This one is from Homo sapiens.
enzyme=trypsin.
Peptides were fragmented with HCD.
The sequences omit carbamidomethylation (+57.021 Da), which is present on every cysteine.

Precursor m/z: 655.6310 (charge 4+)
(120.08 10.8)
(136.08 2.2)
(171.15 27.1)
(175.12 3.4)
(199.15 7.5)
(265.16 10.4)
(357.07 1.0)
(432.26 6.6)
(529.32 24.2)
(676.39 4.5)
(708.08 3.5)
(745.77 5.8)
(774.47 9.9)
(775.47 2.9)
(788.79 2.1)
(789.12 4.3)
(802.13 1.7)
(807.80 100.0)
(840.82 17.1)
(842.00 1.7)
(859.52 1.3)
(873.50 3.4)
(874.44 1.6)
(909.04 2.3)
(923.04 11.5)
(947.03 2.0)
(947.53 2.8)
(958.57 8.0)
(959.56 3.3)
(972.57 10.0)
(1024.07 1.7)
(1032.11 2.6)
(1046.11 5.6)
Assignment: VVGEIAFQLDRRILAYVFPGVTR
Certainty: 99%
Also possible: -
Error: +9.6 ppm
Protein's organism: Homo sapiens
Measured neutral mass: 2618.495 Da
Order taken from the database: A6-D10, R11-Y16, G20-T22
Ions assigned: immonium F (120.08), immonium Y (136.08), a2 (171.15), y1 (175.12), b2 (199.15), y5^2 (265.16), y4 (432.26), y5 (529.32), y6 (676.39), y18^3 (708.08), y19^3 (745.77), y13^2 (774.47), y20^3 (788.79), y21^3 (807.80), y22^3 (840.82), b16^2 (923.04), b17^2 (972.57), b18^2 (1046.11)